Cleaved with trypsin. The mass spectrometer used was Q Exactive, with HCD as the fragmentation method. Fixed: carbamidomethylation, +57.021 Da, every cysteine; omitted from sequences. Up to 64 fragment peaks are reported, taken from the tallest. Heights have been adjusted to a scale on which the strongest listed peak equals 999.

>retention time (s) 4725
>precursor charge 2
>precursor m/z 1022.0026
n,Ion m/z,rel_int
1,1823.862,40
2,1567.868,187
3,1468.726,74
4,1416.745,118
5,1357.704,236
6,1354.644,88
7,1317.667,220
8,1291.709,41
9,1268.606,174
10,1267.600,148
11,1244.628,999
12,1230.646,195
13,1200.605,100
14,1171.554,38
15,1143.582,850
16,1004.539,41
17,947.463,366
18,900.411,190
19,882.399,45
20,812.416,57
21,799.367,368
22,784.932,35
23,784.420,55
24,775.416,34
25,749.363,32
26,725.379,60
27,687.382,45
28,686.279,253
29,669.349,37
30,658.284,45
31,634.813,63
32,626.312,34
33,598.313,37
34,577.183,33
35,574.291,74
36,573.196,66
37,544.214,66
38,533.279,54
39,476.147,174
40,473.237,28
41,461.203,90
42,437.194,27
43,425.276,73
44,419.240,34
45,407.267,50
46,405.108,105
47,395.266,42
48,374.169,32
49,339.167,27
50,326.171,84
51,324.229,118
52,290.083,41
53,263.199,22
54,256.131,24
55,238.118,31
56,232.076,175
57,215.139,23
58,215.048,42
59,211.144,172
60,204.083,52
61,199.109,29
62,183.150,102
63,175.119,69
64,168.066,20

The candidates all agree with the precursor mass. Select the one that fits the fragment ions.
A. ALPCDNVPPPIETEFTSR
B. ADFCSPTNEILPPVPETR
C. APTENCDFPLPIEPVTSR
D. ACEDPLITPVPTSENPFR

ACEDPLITPVPTSENPFR, listed as D. Count of matched b and y ions: 1 for A, 2 for B, 1 for C and 16 for D.

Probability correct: 99%
Peak assignments:
- y1, 175.12
- internal PL-CO, 183.15
- internal TP, 199.11
- a2, 204.08
- internal PL, 211.14
- internal IT, 215.14
- b2, 232.08
- internal CE, 290.08
- internal PLI, 324.23
- internal DPL, 326.17
- internal CED, 405.11
- y3, 419.24
- internal PLIT, 425.28
- b4, 476.15
- y4, 533.28
- b5, 573.20
- a6, 658.28
- b6, 686.28
- y6, 749.36
- y14-H2O²⁺, 775.42
- y14²⁺, 784.42
- b7, 799.37
- b8-H2O, 882.40
- b8, 900.41
- y8, 947.46
- y10, 1143.58
- y11, 1244.63
- y12, 1357.70
- y14, 1567.87